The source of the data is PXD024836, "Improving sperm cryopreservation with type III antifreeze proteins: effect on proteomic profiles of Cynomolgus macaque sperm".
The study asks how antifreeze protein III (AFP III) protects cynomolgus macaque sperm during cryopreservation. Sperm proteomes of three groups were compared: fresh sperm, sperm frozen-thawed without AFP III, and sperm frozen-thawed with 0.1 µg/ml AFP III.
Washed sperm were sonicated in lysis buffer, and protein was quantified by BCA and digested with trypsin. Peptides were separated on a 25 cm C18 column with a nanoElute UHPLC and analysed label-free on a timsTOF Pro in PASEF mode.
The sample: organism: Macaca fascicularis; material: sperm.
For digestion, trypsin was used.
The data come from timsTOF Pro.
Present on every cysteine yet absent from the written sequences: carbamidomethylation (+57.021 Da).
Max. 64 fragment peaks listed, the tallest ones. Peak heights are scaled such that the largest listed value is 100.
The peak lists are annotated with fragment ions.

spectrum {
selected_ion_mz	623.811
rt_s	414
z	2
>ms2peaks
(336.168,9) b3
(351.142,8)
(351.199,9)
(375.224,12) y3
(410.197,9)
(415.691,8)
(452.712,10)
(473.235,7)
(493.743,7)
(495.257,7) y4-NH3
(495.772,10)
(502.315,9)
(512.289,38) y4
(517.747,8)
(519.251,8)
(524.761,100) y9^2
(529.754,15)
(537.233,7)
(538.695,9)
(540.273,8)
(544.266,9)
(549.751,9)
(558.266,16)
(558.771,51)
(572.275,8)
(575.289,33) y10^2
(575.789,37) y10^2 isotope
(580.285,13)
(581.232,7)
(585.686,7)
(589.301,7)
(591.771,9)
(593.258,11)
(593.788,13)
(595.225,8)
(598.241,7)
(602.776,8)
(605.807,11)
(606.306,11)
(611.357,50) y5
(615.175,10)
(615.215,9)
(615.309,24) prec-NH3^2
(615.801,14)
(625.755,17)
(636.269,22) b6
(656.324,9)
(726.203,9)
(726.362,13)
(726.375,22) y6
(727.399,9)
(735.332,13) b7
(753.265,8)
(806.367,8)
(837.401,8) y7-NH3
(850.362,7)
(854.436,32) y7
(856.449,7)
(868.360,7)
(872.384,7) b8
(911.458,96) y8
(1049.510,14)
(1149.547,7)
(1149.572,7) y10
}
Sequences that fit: {"PTHGQDVHVTR": 0.99}
PTMs: none | Calculated mass: 1245.6214 Da | Matched intensity: 52% | Bonds covered: 8 of 10 | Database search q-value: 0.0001 | Peptide ends: one end was not made by the enzyme